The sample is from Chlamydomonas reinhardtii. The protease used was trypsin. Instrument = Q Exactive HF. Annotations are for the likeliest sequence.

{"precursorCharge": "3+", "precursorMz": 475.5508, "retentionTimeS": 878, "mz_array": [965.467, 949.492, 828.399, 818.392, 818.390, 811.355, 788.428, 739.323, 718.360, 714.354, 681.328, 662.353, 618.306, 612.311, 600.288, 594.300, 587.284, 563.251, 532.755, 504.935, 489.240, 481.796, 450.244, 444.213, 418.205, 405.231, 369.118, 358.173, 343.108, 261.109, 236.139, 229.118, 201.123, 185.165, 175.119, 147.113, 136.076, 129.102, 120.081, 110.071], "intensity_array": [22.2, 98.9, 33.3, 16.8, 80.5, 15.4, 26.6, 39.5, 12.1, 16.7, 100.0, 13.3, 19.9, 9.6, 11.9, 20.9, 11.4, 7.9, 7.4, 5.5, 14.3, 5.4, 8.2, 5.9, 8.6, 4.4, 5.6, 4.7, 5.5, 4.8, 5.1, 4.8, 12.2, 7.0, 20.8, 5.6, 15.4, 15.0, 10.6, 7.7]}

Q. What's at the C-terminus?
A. Arginine (R).

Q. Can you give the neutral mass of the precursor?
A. 1423.631 Da = 3 × (m/z − 1.00728).

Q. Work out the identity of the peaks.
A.
m/z 175.12: y1
m/z 594.30: y5
m/z 681.33: y6
m/z 818.39: y7
m/z 965.47: y8
m/z 563.25: y9^2+
m/z 229.12: b2
m/z 201.12: a2
m/z 110.07: imm(H)
m/z 120.08: imm(F)

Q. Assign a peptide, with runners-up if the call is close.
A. VEAC[Carbamidomethyl]FHSSAFNR
Conf.: 99%

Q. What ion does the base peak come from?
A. The signal at m/z 681.328 is annotated y6: the last 6 residues (SSAFNR), charge 1+.